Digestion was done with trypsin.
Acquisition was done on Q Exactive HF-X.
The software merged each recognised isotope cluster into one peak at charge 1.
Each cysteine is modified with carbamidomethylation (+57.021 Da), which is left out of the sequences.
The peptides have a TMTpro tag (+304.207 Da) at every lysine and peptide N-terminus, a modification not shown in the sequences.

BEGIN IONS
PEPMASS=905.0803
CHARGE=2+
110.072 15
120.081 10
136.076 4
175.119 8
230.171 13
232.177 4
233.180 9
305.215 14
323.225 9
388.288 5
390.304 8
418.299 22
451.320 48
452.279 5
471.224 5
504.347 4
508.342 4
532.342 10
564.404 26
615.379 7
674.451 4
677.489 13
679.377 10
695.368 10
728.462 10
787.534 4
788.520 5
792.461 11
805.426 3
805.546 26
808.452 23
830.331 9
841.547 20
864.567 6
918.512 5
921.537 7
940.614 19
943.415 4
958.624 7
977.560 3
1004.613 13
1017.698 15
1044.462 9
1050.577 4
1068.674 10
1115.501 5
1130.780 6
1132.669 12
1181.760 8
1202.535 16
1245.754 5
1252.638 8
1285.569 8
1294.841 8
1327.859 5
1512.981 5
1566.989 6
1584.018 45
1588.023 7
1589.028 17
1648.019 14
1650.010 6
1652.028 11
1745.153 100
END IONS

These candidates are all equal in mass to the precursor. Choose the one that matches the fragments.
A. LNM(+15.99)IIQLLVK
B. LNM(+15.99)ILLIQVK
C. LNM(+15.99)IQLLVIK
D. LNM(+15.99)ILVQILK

LNM(+15.99)ILVQILK, candidate D. Number of matched b and y ions: 7 for A, 7 for B, 9 for C and 13 for D.

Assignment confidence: 99%
Peaks accounted for: 305.215 tag ion, 390.304 a1, 418.299 b1, 451.320 y1, 504.347 a2, 532.342 b2, 564.404 y2, 615.379 b3-CH4SO, 677.489 y3, 679.377 b3, 728.462 b4-CH4SO, 787.534 y4-H2O, 788.520 y4-NH3, 792.461 b4, 805.546 y4, 841.547 b5-CH4SO, 940.614 b6-CH4SO, 1004.613 b6, 1017.698 y6, 1068.674 b7-CH4SO, 1130.780 y7, 1132.669 b7, 1181.760 b8-CH4SO, 1245.754 b8, 1294.841 b9-CH4SO, 1327.859 y9-CH4SO